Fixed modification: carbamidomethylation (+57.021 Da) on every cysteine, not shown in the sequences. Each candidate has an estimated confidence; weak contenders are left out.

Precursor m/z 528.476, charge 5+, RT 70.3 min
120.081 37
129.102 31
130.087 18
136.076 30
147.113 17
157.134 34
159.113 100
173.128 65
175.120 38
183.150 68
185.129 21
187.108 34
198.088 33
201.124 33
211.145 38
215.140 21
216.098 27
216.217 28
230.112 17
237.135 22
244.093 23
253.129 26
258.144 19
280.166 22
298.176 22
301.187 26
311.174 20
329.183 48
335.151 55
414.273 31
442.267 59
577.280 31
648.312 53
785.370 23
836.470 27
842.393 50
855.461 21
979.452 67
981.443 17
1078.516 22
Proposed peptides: {"IASGLPLSVTQDQIHVHGHAIECR": "90%"}
Modifications: only the fixed ones; Molecular formula: C113H184N36O35S; Monoisotopic mass: 2637.3446 Da; Share of listed intensity explained: 51%; Bond coverage: 11 of 23; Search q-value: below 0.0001; Species: Proteus mirabilis; Precursor neutral mass: 2637.344 Da; Residues whose order the peaks leave open: I1-A2, S3-G4, P6-H15, I21-E22
Matched peaks: 175.120 [y1], 335.151 [y2], 577.280 [y4], 648.312 [y5], 785.370 [y6], 842.393 [y7], 979.452 [y8], 1078.516 [y9], 185.129 [b2], 329.183 [b4], 442.267 [b5], 311.174 [b4-H2O], 157.134 [a2], 301.187 [a4], 414.273 [a5], 198.088 [int ASG-H2O], 216.098 [int ASG], 258.144 [int SGL], 280.166 [int PLS-H2O], 298.176 [int PLS]

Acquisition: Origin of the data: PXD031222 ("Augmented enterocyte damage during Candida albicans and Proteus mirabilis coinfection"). Organisms in this study: Candida albicans and Proteus mirabilis HI4320. Conditions of this sample: strain: HI4320; medium: KBM cell culture medium; treatment: none (unconditioned medium); time: 5 h. Cleaved with trypsin. Acquisition was done on Q Exactive HF.